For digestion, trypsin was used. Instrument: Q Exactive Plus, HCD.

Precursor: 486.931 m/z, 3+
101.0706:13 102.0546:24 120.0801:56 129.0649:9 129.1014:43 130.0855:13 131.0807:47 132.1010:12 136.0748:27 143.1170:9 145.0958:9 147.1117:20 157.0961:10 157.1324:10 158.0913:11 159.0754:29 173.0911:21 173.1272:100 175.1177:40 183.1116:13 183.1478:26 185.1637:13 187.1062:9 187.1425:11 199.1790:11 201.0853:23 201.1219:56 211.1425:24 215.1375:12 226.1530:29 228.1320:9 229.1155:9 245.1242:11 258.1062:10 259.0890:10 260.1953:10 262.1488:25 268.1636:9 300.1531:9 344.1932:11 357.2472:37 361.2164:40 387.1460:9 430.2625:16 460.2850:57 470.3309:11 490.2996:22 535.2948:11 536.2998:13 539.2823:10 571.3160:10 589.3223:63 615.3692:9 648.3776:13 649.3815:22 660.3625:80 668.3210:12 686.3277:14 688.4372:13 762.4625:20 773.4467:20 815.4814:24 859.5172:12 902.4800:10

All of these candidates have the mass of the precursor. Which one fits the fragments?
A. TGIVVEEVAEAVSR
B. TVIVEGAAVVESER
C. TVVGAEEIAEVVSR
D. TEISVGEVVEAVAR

TVVGAEEIAEVVSR, choice C.

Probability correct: 0.99
Fragment ions:
  175.1177 y1
  262.1488 y2
  361.2164 y3
  460.2850 y4
  589.3223 y5
  660.3625 y6
  773.4467 y7
  902.4800 y8
  201.1219 b2
  686.3277 b7
  158.0913 y1-NH3
  245.1242 y2-NH3
  344.1932 y3-NH3
  571.3160 y5-H2O
  183.1116 b2-H2O
  539.2823 b6-H2O
  668.3210 b7-H2O
  173.1272 a2
  101.0706 int. GA-CO
  129.0649 int. GA
  129.1014 int. VG-CO
  157.0961 int. VG
  173.0911 int. AE-CO
  187.1062 int. VS
  201.0853 int. AE
  228.1320 int. VGA
  229.1155 int. EV
  258.1062 int. GAE
  259.0890 int. EE
  300.1531 int. AEV
  387.1460 int. GAEE
  102.0546 immonium E